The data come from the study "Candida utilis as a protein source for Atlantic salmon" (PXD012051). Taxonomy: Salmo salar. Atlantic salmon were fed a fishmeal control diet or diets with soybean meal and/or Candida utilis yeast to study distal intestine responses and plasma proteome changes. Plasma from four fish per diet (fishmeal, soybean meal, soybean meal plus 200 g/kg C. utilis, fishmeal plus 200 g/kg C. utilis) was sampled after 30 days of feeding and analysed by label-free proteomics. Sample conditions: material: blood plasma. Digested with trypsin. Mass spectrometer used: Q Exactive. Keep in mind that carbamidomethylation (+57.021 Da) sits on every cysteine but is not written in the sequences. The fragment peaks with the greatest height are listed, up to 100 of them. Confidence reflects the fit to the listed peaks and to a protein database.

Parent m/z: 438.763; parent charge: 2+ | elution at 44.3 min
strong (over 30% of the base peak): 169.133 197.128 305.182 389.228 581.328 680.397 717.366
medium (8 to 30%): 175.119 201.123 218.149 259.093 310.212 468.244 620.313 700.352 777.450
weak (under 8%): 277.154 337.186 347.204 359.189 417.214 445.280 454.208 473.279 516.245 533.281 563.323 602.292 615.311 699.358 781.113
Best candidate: VPVLYSAK (firm, 99%)
Modifications: none
Chemical formula: C42H69N9O11
Explained intensity: 67%
Bond coverage: 6 of 7
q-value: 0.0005
Neutral mass: 875.511 Da
Fragment ions: 581.328 [y5+], 169.133 [a2+], 680.397 [y6+], 197.128 [b2+], 389.228 [y7++], 305.182 [y3+], 468.244 [y4+], 777.450 [y7+], 201.123 [y2-NH3+], 310.212 [PVL internal], 218.149 [y2+], 277.154 [LY internal], 563.323 [y5-H2O+], 473.279 [PVLY internal]